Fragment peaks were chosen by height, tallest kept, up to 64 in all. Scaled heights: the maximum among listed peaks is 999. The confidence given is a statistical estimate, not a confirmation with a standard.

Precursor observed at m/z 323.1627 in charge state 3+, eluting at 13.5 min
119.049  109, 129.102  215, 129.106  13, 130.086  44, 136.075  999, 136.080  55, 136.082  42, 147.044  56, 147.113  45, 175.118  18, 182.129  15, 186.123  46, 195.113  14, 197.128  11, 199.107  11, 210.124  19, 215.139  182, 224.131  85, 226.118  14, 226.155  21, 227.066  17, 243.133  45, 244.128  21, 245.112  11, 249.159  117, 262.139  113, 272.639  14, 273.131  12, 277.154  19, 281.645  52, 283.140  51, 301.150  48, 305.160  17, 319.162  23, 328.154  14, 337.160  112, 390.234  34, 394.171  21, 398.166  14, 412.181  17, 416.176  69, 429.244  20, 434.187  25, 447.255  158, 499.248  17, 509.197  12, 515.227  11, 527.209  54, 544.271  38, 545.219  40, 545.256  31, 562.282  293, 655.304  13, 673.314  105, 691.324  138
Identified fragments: y1 +K (147.113) | y2 +D (262.139) | y3 +K (390.234) | y4 +G (447.255) | y4 2+ (224.131) | y5 +N(deam) (562.282) | y5 2+ (281.645) | y6 +E (691.324) | b2 +YL (277.154) | y1-H2O (129.102) | y1-NH3 (130.086) | y2-H2O (244.128) | y2-NH3 (245.112) | y4-H2O (429.244) | y5-H2O (544.271) | y5-NH3 (545.256) | y5-H2O 2+ (272.639) | y5-NH3 2+ (273.131) | y6-H2O (673.314) | y6-H2O 2+ (337.160) | a2 (249.159) | int(GK) (186.123) | int(LE-CO) (215.139) | int(LE) (243.133) | int(N(deam)GK) (301.150) | int(N(deam)GKD) (416.176) | imm Y (136.075)
Best match: YLEN(deam)GKDK, probability 0.99
PTMs: deamidation on N4
Elemental formula: C42H66N10O16
Theoretical neutral mass: 966.4658 Da
Explained intensity: 81%
Protein: HLA class I histocompatibility antigen, B alpha chain (HLA-B, P01889)
Organism: Homo sapiens
Neutral mass: 966.466 Da
Order not fixed by the main ion series: Y1-L2

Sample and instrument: Sample organism: Homo sapiens. Proteins were proteolysed with trypsin. These are HCD spectra.